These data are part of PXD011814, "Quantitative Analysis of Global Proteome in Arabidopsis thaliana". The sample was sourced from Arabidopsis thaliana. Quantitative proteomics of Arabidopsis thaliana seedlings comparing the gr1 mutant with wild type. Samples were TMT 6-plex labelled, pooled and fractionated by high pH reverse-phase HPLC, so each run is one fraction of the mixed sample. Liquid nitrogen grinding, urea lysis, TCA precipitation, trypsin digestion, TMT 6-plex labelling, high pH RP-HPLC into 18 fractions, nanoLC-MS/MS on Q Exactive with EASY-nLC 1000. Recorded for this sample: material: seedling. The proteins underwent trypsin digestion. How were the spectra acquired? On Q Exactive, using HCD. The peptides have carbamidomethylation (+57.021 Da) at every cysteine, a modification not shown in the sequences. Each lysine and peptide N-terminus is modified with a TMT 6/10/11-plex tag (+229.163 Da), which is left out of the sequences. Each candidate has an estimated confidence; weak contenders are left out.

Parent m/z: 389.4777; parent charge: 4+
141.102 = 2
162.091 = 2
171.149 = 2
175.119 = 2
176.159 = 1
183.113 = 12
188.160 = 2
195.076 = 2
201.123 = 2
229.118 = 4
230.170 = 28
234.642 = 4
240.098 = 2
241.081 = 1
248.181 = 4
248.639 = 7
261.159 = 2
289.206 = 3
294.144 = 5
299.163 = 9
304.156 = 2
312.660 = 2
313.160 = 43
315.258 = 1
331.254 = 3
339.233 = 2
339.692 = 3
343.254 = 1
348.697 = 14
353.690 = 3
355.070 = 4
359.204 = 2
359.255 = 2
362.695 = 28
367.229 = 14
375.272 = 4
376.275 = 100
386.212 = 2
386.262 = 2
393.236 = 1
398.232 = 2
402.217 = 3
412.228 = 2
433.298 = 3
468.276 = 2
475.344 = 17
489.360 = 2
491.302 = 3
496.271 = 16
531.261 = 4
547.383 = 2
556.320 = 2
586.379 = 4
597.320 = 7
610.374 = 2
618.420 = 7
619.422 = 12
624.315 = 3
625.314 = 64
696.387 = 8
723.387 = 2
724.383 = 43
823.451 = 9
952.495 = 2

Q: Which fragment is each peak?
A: 376.275 y1 +K; 475.344 y2 +V; 367.229 b1 +H; 496.271 b2 +E; 248.639 b2++; 625.314 b3 +E; 313.160 b3++; 724.383 b4 +V; 362.695 b4++; 823.451 b5 +V; 412.228 b5++; 952.495 b6 +E; 586.379 y3-NH3; 304.156 b3-H2O++; 353.690 b4-H2O++; 339.233 a1; 468.276 a2; 597.320 a3; 696.387 a4; 201.123 internal EV-CO; 229.118 internal EV; 230.170 cleaved tag

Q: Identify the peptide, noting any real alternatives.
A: HEEVVEQVK - secure

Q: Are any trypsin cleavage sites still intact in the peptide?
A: It has none.

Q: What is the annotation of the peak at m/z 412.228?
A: m/z 412.228 is due to b5++, that is, the first 5 residues (HEEVV), charge 2+.

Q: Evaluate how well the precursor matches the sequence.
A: Theoretical m/z = 389.4778, thus error = -0.1 ppm.